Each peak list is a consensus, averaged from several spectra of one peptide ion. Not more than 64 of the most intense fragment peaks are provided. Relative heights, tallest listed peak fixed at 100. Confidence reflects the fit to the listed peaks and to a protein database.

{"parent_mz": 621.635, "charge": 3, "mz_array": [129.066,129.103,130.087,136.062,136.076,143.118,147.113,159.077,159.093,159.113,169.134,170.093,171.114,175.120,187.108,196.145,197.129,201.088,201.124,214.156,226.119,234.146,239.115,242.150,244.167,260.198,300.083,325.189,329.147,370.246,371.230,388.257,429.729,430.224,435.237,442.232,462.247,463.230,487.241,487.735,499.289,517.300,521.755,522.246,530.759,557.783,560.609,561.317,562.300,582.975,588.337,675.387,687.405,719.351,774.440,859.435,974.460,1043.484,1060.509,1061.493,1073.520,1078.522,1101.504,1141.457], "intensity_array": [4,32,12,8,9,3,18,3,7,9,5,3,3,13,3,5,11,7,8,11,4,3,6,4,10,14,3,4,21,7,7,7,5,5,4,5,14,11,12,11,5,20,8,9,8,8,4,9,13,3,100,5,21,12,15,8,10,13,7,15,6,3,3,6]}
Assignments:
y(1) +K: 147.113
y(2) +L: 260.198
y(3) +Q: 388.257
y(4) +E: 517.300
y(5) +A: 588.337
y(6) +V: 687.405
y(7) +S: 774.440
b(2) +QL: 242.150
y(1)-H2O: 129.103
y(1)-NH3: 130.087
y(3)-H2O: 370.246
y(3)-NH3: 371.230
y(4)-H2O: 499.289
y(10)-H2O: 1073.520
b(3)-H2O: 325.189
a(2): 214.156
internal VA-CO: 143.118
internal SV-CO: 159.113
internal VA: 171.114
internal SV: 187.108
internal AE: 201.088
internal LS: 201.124
internal AEQ: 329.147
internal AEQL: 442.232
Plausible peptides:
* QLTH[+79.9663]VLSDDSVAEQLK [very strong, 99%]
Bond coverage: 8 of 15; Order not shown by the fragments: Q1-L2, T3-D9

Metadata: Species of origin: Escherichia coli. Fragmentation technique: HCD.